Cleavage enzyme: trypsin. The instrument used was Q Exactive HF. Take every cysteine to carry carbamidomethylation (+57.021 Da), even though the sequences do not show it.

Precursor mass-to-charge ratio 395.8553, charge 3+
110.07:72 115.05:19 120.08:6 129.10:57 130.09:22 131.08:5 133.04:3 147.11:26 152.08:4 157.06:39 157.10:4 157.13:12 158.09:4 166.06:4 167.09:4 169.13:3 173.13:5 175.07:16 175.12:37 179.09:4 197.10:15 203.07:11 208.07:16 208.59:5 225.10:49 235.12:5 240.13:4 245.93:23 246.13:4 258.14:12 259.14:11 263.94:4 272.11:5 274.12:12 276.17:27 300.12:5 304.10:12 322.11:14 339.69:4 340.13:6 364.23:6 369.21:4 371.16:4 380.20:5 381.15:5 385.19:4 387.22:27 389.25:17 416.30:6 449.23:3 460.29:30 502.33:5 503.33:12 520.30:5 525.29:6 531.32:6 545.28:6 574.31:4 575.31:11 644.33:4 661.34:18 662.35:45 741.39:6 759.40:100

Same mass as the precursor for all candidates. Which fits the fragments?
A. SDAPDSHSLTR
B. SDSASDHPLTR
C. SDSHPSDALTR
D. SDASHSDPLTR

Candidate C. The matched b and y ions number 5 for A, 4 for B, 9 for C and 4 for D.

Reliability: firm, 99%
Assignments:
mz,ion
110.07,immonium H
158.09,y1-17
175.07,a2
175.12,y1
197.10,internal SH-28
203.07,b2
225.10,internal SH
235.12,internal HP
259.14,y2-17
276.17,y2
300.12,internal PSD
322.11,internal DSH-18
340.13,internal DSH
371.16,internal PSDA
380.20,y7^2
389.25,y3
460.29,y4
575.31,y5
644.33,y6-18
662.35,y6
741.39,y7-18
759.40,y7